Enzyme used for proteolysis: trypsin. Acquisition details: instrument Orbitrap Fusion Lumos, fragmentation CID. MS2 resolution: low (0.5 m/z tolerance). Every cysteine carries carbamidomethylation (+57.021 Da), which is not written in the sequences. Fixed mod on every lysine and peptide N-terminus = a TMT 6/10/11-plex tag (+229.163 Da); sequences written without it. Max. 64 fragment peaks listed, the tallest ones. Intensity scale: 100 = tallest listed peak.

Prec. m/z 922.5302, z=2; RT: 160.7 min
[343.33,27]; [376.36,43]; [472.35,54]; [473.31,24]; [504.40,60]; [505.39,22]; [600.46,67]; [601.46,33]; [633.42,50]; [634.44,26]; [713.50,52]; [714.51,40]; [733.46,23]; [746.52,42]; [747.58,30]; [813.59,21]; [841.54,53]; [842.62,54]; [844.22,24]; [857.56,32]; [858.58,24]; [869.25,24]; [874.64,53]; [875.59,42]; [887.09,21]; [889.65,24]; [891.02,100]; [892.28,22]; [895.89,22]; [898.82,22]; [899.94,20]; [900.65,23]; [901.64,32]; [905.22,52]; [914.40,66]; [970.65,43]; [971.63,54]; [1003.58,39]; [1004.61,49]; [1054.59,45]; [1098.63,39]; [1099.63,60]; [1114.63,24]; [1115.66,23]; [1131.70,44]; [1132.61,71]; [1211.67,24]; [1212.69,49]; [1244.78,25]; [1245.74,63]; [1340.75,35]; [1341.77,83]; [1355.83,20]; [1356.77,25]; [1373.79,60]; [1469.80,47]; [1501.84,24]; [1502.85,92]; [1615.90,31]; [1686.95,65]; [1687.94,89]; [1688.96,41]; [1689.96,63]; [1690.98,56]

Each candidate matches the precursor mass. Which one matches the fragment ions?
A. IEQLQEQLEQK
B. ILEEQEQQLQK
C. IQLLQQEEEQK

Pick A, IEQLQEQLEQK.

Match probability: 99%
Peaks accounted for:
376.36 y1
504.40 y2
633.42 y3
746.52 y4
874.64 y5
1003.58 y6
1131.70 y7
1244.78 y8
1501.84 y10
343.33 b1
472.35 b2
600.46 b3
713.50 b4
841.54 b5
970.65 b6
1098.63 b7
1211.67 b8
1340.75 b9
1114.63 y7-NH3
1355.83 y9-NH3
813.59 a5
505.39 y2 isotope
601.46 b3 isotope
634.44 y3 isotope